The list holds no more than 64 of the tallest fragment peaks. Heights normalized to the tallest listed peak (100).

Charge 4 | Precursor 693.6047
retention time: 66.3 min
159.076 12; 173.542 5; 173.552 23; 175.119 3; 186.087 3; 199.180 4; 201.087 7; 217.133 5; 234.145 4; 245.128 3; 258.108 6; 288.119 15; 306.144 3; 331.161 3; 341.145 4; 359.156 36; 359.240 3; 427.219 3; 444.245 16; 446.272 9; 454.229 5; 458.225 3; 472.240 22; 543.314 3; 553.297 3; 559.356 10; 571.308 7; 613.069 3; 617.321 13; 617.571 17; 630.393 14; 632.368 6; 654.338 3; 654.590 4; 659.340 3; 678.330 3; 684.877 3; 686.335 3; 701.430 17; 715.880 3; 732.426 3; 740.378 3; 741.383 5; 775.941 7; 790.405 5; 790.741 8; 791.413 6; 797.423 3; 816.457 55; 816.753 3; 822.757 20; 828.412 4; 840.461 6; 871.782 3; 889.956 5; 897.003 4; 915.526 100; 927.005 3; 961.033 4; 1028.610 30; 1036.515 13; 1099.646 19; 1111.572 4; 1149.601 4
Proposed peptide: SAFPFSDKLGELSDKIGSTIDDTISK
Posterior probability: 90%
Mods: none
Elemental formula: C122H195N29O44
Calculated monoisotopic mass: 2770.3913 Da
Error: -0.6 ppm
Cleavages seen: 11 of 25
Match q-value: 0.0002
Protein: Clathrin interactor 1 (Clint1, Q99KN9)
Residues: 201-226
Order taken from the database: S1-A2, S6-L9, G10-L12, S13-K15, G17-T19, D21-I24, S25-K26
Peak annotations: 159.076 b2; 234.145 y2; 306.144 b3; 617.321 y23++++; 617.571 y23++++ iso1; 678.330 y6; 740.378 y14++; 741.383 y21+++; 790.405 y22+++; 790.741 y22+++ iso1; 791.413 y7; 822.757 y23+++; 871.782 y24+++; 889.956 y17++; 1036.515 y10; 1111.572 y21++; 1149.601 y11

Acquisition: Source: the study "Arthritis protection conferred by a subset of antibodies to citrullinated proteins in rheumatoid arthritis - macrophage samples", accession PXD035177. Species: Mus musculus. Sample conditions: material: macrophage protein extract; treatment: LPS stimulation overnight; dose: 500 ng/ml LPS; extract: immunoprecipitation with biotinylated monoclonal antibody. Protein cleavage by trypsin. Instrument used: Orbitrap Fusion Lumos. Fragmentation used: HCD.